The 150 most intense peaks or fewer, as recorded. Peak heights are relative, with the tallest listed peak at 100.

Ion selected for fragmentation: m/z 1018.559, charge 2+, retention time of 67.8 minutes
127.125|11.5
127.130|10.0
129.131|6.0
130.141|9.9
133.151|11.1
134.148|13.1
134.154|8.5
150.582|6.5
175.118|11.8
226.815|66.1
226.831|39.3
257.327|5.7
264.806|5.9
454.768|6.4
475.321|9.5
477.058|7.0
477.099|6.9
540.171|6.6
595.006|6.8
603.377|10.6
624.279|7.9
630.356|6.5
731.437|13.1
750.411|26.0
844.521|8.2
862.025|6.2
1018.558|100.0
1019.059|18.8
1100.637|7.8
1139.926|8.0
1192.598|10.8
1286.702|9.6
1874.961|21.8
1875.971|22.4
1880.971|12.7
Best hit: (tmtpro)-GLQQIQQADVVVYDR
Certainty: high, 99%
Molecular formula: C83[13C]7H147N23[15N]2O28; Intensity explained: 55%; Cleavages seen: 7 of 14; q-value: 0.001; Observed mass: 2035.103 Da
Assigned peaks:
- prec++, 1018.558
- y6, 750.411
- prec++ isotope, 1019.059
- reporter, 134.148
- b4, 731.437
- y1, 175.118
- reporter, 127.125
- reporter, 133.151
- y10, 1192.598
- b3, 603.377
- reporter, 127.130
- reporter, 130.141
- b9, 1286.702
- b2, 475.321
- reporter, 134.154
- b5, 844.521
- b7, 1100.637
- reporter, 129.131

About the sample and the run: The digest was prepared with trypsin. Which instrument? Orbitrap Fusion Lumos.